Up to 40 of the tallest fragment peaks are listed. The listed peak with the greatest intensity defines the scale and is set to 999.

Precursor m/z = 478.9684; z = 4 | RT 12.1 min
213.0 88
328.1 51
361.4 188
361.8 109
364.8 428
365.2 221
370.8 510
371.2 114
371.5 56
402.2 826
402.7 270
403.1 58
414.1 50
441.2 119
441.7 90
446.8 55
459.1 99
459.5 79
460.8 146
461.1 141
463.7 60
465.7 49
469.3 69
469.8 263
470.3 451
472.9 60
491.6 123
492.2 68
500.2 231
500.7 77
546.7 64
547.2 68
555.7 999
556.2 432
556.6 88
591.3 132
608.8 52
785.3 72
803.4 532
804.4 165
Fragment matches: 591.3 [y5] | 803.4 [y7] | 402.2 [y7(2+)] | 441.2 [b8(2+)] | 491.6 [b9(2+)] | 555.7 [b10(2+)] | 370.8 [b10(3+)] | 785.3 [y7-H2O] | 546.7 [b10-H2O(2+)] | 804.4 [y7 M+1]
Suggested sequence: DKHEGQGETQPDDTEVK, 90%
Elemental formula: C77H121N23O34
Calculated monoisotopic mass: 1911.8446 Da
Precursor error: -0.1 ppm
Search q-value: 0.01
Protein: Sodium/potassium/calcium exchanger 1 (Slc24a1, Q91WD8)
Residues: 850-866
Protein's organism: Mus musculus
Precursor neutral mass: 1911.844 Da

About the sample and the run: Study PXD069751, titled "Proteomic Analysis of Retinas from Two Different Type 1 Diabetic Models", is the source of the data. Origin (species): Mus musculus. Recorded for this sample: material: retina. Proteolysis: trypsin. Instrument: Orbitrap Eclipse; fragmentation: CID. Fragment masses are of low resolution, good to about 0.5 m/z.